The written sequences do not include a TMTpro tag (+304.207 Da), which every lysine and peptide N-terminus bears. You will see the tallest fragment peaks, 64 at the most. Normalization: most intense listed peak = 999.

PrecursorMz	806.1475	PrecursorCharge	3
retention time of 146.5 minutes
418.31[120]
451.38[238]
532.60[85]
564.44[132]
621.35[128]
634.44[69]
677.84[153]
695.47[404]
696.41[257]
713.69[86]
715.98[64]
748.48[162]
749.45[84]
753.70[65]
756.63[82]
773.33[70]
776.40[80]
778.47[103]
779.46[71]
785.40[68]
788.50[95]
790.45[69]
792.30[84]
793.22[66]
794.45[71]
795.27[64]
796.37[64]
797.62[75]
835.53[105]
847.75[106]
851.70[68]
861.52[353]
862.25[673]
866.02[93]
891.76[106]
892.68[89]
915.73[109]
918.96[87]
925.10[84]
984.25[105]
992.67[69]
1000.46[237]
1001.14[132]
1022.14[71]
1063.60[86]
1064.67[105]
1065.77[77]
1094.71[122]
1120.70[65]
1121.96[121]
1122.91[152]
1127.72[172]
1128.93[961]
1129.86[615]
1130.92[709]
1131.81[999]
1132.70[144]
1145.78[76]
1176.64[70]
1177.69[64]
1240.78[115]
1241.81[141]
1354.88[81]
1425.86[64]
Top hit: ISENLMAIIKPYFLR
Confidence: high, 99%
Error: -0.1 ppm
Matched intensity: 26%
Organism: Homo sapiens
Measured neutral mass: 2415.421 Da
Order not shown by the fragments: S2-E3, P11-L14
Ion assignments: b1 = 418.31, b7++ = 532.60, y6++ = 564.44, y7++ = 621.35, b3 = 634.44, y8++ = 677.84, y5 = 695.47, b4 = 748.48, b4 iso1 = 749.45, y10++ = 778.47, b5 or b10++ = 861.52, b6 = 992.67, y14++ = 1000.46, b7 = 1063.60, b14++ = 1121.96, y6 = 1127.72, b8 = 1176.64, b8 iso1 = 1177.69, y7 = 1240.78

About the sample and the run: The analysed material came from Homo sapiens. Sample details: strain: HEK293T; material: cultured cells; extract: AHA-labelled newly synthesized proteins, streptavidin enrichment. Digestion was done with trypsin. Instrument used: Orbitrap Fusion Lumos. Fragmentation used: CID. Fragment m/z values are accurate only to about 0.5.